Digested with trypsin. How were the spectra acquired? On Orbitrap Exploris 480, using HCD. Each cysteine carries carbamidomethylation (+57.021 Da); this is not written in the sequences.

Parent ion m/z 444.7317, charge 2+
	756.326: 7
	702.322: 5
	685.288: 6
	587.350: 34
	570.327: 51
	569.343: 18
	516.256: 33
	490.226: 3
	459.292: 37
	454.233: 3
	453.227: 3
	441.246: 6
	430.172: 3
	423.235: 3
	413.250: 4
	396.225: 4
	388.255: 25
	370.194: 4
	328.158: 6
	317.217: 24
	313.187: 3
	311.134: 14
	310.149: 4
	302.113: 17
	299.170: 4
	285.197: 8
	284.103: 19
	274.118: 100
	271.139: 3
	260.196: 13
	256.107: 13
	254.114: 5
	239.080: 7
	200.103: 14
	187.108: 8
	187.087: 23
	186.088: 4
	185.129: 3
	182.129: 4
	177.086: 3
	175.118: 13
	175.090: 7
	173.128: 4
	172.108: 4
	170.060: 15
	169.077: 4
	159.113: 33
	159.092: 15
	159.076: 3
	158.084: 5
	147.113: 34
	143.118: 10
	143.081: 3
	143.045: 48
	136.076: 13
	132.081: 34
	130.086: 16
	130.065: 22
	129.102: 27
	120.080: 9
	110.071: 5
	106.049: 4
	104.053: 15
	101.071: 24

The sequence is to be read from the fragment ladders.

With a charge of 2+, the precursor at m/z 444.7317 amounts to 887.449 Da as a neutral molecule.

y series, read from the C-terminus, starting from water plus a proton (19.018):
y1 147.113: +128.095 = K
y2 260.196: +113.083 = L/I
y3 317.217: +57.021 = G
y4 388.255: +71.038 = A
y5 459.292: +71.037 = A
y6 587.350: +128.058 = Q
Going from the last y ion to the whole peptide (MH+): 301.11 = maybe D + W; order not shown

b series, N-terminal residue first, counted from a proton (1.007):
b2 302.113: +301.106 = maybe D + W; order not shown
b3 430.172: +128.059 = Q

What the steps support is [301.106]QAAGLK; they leave the rest open. Leu and Ile weigh the same, so both are written L.

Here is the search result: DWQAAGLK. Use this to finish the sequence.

The gap of 301.106 is DW, calculated 301.106.
Peptide mass: 887.450 Da (calculated).

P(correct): 0.99
Ion assignments: 274.118: a2, 570.327: y6-17, 459.292: y5, 147.113: y1, 587.350: y6, 129.102: y1-18, 388.255: y4, 317.217: y3, 101.071: immonium Q, 284.103: b2-18, 302.113: b2, 130.086: y1-17, 159.092: immonium W, 200.103: internal-QA, 260.196: y2, 328.158: internal-QAAG, 172.108: internal-QA-28, 313.187: internal-AAGL, 271.139: internal-QAA, 430.172: b3, 143.081: internal-AA